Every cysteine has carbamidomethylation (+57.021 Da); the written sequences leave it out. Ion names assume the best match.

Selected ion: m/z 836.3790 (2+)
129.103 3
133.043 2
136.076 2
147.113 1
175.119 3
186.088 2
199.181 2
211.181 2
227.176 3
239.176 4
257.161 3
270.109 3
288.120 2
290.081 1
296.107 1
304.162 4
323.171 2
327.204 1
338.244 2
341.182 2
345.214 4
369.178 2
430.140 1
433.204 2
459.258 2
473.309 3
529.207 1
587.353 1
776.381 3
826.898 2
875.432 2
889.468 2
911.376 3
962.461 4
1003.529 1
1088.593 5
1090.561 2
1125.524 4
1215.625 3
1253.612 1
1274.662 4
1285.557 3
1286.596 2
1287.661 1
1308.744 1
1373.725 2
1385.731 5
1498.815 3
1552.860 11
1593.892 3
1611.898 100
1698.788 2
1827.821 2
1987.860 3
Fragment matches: {"y(1)-H2O": 129.103, "Imm-C(cam)": 133.043, "Imm-Y": 136.076, "y(1)": 147.113, "b(3)-H2O": 270.109, "b(3)": 288.120, "y(3)-H2O": 327.204, "y(3)": 345.214, "b(4)-H2O": 369.178, "y(4)": 459.258, "b(5)-H2O": 529.207, "y(8)": 875.432, "y(9)": 962.461, "y(10)": 1125.524, "y(11)": 1285.557}
Candidate: EGTVCYSGDMLNPTK (probable)
Modified residues: only the fixed ones; Error: +9.2 ppm; Intensity explained: 16%; Cleavages seen: 8 of 14; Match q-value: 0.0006; From protein: Pyruvate carboxylase (SMACR_05967, A0A8S8ZUM7); Neutral mass: 1670.743 Da; Peptide ends: one end was not made by the enzyme

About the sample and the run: Sample organism: Sordaria macrospora. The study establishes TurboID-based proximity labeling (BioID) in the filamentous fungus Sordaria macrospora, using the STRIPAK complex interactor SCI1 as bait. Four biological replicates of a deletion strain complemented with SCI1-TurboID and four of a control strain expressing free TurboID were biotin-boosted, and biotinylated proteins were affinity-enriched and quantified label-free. The sample: material: mycelium; medium: Sordaria Westergaard's medium with 50 nM biotin and 40 mg/L arginine; time: 4 days growth; treatment: biotin boost 10 µM, 30 min; extract: biotin affinity purification (Strep-Tactin). The enzyme used for digestion was trypsin. Instrument = Q Exactive HF. Fragment m/z values are singly charged equivalents where a charge could be assigned, and as recorded otherwise.